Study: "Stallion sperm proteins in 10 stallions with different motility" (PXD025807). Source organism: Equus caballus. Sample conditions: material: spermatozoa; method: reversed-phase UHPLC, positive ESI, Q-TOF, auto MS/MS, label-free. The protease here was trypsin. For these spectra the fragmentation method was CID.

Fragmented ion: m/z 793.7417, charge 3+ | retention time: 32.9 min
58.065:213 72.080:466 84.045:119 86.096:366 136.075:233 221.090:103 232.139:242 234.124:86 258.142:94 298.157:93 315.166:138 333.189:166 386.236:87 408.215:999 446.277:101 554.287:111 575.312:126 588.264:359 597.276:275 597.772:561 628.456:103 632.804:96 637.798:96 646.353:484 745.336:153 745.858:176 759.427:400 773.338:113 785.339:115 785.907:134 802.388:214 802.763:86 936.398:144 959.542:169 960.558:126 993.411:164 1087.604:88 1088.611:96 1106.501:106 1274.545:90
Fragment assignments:
  232.139 y2 +GR
  333.189 y3 +T
  446.277 y4 +L
  575.312 y5 +E
  646.353 y6 +A
  759.427 y7 +L
  959.542 y9 +SI
  1087.604 y10 +Q
  773.338 b7
  936.398 b8 +Y
  993.411 b9 +G
  1106.501 b10 +L
  597.276 b11++ +S
  315.166 y6-NH3++
  588.264 b11-H2O++
  637.798 b12-H2O++
  745.336 b14-H2O++
  802.388 b15-NH3++
  221.090 YG internal
  258.142 GLS internal
  72.080 imm V
  84.045 imm E-H2O
  86.096 imm L/I
  136.075 imm Y
  1088.611 y10 iso1
Match: AHGLC[+57.0215]YAYGLSVQSILAELTGR - almost certain
Mods: carbamidomethylation on C5
Elemental formula: C105H167N29O32S
Error: -0.8 ppm
Explained intensity: 62%
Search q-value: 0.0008
Protein: Pyruvate dehydrogenase E1 component subunit alpha (PDHA2, A0A5F5PZG6)
Neutral mass: 2378.203 Da